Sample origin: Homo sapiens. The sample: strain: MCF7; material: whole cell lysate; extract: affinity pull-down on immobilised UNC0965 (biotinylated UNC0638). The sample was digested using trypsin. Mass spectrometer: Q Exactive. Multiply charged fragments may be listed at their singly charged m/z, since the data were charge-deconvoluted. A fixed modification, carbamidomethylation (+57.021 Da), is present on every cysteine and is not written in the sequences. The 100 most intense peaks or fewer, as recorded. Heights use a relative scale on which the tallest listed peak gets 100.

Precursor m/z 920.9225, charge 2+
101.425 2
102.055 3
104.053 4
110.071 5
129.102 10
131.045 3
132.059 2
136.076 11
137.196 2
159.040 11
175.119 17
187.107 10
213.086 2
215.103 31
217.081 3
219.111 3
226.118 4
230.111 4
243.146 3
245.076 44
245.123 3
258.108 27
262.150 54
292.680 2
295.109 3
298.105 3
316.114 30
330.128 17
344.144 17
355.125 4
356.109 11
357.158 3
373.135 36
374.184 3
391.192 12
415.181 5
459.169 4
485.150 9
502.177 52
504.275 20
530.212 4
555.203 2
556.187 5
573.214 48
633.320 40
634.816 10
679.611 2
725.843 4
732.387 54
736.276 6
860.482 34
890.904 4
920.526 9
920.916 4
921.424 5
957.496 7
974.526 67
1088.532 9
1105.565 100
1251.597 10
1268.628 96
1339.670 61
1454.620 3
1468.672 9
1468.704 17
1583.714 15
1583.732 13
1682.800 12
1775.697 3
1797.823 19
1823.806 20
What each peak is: 102.055 a1, 129.102 y1-18, 136.076 immonium Y, 258.108 int. EAG, 330.128 b3, 373.135 int. EAGD, 502.177 b5, 555.203 b6-18, 573.214 b6, 634.816 y10^2, 736.276 b7, 920.916 prec^2, 921.424 prec^2 M+1, 1088.532 y9-17, 1105.565 y9, 1251.597 y10-17, 1268.628 y10, 1339.670 y11
Match: EEAGDAYELLAPCFQK, probability 90%
PTMs: only the fixed ones
Mass error: -2.4 ppm
Share of listed intensity explained: 43%
Cleavages seen: 4 of 15
Organism: Homo sapiens
Observed mass: 1839.830 Da